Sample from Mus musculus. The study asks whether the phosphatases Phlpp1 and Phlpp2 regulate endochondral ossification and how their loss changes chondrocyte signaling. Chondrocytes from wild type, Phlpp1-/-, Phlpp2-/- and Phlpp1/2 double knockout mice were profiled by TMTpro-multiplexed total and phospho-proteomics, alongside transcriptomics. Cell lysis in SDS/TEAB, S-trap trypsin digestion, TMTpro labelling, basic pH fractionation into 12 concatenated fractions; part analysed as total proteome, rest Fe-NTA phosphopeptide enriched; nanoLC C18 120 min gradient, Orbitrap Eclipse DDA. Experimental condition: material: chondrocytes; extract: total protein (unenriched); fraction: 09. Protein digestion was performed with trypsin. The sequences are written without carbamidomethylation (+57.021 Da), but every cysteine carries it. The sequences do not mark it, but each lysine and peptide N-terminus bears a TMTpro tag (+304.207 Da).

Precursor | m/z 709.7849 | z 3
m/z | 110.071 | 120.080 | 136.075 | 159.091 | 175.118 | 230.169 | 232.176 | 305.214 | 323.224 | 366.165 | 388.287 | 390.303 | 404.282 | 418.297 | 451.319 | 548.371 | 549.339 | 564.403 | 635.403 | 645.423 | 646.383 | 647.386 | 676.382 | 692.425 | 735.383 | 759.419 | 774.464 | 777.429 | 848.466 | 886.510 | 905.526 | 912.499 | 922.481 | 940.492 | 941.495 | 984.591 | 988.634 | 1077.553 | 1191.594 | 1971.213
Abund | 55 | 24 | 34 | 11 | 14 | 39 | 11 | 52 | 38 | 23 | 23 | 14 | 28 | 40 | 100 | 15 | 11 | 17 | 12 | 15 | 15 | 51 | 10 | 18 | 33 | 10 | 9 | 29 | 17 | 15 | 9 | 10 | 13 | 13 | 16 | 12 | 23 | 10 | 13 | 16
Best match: LMASKPVEVIK
How sure: near certain, 99%
Other candidates: none
Modifications: only the fixed ones
Monoisotopic mass: 2126.3319 Da
Cleavages seen: 5 of 10
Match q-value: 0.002
Measured neutral mass: 2126.333 Da
Labelled peaks: [(305.214, "tag ion"), (390.303, "a1"), (418.297, "b1"), (451.319, "y1"), (549.339, "b2"), (564.403, "y2"), (988.634, "y6")]